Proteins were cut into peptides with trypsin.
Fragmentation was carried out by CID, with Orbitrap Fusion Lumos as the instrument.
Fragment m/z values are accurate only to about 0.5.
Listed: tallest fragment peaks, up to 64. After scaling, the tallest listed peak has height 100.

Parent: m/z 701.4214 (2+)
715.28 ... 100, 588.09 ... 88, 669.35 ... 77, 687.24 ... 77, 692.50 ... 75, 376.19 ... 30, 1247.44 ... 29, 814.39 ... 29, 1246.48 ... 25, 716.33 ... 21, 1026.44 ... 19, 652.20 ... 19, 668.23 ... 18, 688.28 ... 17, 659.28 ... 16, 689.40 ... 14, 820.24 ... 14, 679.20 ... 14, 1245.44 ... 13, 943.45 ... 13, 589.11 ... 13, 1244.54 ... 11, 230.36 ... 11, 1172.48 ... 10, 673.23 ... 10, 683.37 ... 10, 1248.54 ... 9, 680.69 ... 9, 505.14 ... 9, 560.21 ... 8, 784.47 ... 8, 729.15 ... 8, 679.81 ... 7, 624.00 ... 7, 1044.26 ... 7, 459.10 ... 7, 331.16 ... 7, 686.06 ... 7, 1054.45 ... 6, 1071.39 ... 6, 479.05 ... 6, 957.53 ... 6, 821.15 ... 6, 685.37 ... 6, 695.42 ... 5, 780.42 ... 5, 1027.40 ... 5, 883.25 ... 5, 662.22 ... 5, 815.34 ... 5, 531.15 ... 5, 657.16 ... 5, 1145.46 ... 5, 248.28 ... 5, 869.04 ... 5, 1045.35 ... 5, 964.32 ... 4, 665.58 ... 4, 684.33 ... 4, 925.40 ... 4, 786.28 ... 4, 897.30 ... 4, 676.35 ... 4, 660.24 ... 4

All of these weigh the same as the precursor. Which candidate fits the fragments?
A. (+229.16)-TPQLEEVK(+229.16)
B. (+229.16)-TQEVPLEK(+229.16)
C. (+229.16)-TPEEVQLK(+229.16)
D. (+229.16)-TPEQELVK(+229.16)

Option B.

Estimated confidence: 0.99
Peak identities: b1 (331.16); y1 (376.19); b2 (459.10); y2 (505.14); a3 (560.21); b3 (588.09); b3+i (589.11); a4 (659.28); b4-H2O (669.35); b4 (687.24); b4+i (688.28); p-H2O(2+) (692.50); y4 (715.28); y4+i (716.33); b5 (784.47); y5 (814.39); y5+i (815.34); b6 (897.30); y6-H2O (925.40); y6 (943.45); b7 (1026.44); b7+i (1027.40); y7-NH3 (1054.45)